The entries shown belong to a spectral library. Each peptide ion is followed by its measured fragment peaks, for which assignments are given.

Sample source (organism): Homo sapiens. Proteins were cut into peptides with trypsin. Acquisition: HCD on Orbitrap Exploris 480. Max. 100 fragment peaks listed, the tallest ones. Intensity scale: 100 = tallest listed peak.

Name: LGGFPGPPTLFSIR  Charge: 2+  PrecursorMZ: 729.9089
(242.150 100)
(1084.614 96) <y_10>
(465.774 63) <y_8^2+>
(120.081 55) <F immonium>
(341.219 50)
(201.124 44)
(389.219 40)
(754.458 37)
(228.134 36) <b_3>
(353.182 36) <int. GPPT>
(987.564 34) <y_9>
(488.289 33)
(175.119 29) <y_1>
(833.488 28) <y_7>
(347.208 27) <a_4>
(276.134 25)
(930.542 24) <y_8>
(500.250 23)
(375.199 23) <b_4>
(542.813 22) <y_10^2+>
(247.145 21)
(155.082 20)
(136.076 19)
(487.299 19)
(370.208 18)
(129.102 18)
(489.281 17)
(358.176 17)
(443.267 17)
(688.377 17)
(171.113 17) <b_2>
(471.259 16)
(586.369 15)
(213.160 15)
(517.279 15)
(388.231 15)
(229.116 15)
(159.092 14)
(454.306 14)
(185.165 13)
(598.335 13)
(225.123 13)
(219.150 12)
(169.097 12)
(616.348 12) <y_11^2+>
(787.442 12)
(599.321 12)
(352.199 12)
(360.229 11)
(601.375 11)
(141.103 11)
(355.235 11)
(214.155 11)
(213.087 11)
(560.316 10)
(712.410 10)
(197.129 10)
(183.149 10)
(657.405 10)
(177.103 10)
(1067.579 10) <y_10-17>
(248.139 9)
(234.124 9)
(131.118 9)
(228.455 9)
(211.144 9)
(767.266 8)
(567.199 8)
(711.406 8)
(129.066 8)
(372.192 8)
(689.371 8)
(228.487 7)
(865.484 7)
(147.113 7)
(167.082 7)
(460.293 7)
(330.180 7)
(342.217 7)
(701.415 7)
(556.348 6)
(377.732 6)
(187.145 6)
(696.241 6)
(130.066 6)
(573.377 6)
(143.118 6) <a_2>
(185.093 6)
(470.271 6)
(127.087 6)
(585.337 6)
(613.338 6)
(444.263 6)
(483.224 6)
(296.198 6)
(499.266 5)
(200.103 5)
(344.195 5)
(268.166 5)
(244.093 5)
P(correct): 99%